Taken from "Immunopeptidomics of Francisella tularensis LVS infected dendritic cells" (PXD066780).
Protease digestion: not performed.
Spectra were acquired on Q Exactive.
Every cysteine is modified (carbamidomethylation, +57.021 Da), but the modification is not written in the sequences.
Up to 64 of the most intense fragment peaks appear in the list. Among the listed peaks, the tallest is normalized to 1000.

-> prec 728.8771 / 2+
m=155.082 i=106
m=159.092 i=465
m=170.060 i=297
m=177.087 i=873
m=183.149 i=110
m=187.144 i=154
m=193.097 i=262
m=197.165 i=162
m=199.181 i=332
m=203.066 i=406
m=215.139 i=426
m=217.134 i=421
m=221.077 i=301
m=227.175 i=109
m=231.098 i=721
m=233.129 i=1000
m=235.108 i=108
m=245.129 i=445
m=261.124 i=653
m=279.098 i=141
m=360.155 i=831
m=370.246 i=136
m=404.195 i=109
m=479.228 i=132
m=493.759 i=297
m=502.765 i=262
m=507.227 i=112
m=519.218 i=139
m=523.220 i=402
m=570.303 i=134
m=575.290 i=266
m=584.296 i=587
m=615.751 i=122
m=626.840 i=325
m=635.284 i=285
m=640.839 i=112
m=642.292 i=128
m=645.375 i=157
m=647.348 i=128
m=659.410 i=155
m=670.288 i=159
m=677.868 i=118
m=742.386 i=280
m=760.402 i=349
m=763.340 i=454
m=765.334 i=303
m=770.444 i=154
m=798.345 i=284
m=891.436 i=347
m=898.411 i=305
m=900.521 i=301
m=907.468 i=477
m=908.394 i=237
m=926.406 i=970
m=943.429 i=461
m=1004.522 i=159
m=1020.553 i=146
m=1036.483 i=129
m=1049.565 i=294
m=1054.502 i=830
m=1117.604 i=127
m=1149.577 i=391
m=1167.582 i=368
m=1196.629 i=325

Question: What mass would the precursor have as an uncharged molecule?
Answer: Taking the proton mass 1.00728 off the m/z and then multiplying by 2 gives 1455.740 Da.

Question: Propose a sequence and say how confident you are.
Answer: YPFDFQGAKIITG (99%)

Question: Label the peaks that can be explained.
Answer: 177.087 y2, 659.410 y7, 1049.565 y10, 1196.629 y11, 647.348 y12 2+, 261.124 b2, 523.220 b4, 670.288 b5, 798.345 b6, 926.406 b8, 1054.502 b9, 1167.582 b10, 584.296 b10 2+, 640.839 b11 2+, 770.444 y8-NH3, 908.394 b8-H2O, 1036.483 b9-H2O, 1149.577 b10-H2O, 575.290 b10-H2O 2+, 233.129 a2, 642.292 a5, 898.411 a8, 187.144 int IT-CO, 199.181 int II-CO, 215.139 int IT, 217.134 int PF-CO, 227.175 int II, 245.129 int PF, 360.155 int PFD, 370.246 int GAKI, 404.195 int FQGA, 507.227 int PFDF, 635.284 int PFDFQ

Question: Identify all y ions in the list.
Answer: y2, y7, y10, y11 and y12.

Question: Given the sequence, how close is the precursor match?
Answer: theoretical_mz=728.8772; error=-0.1 ppm.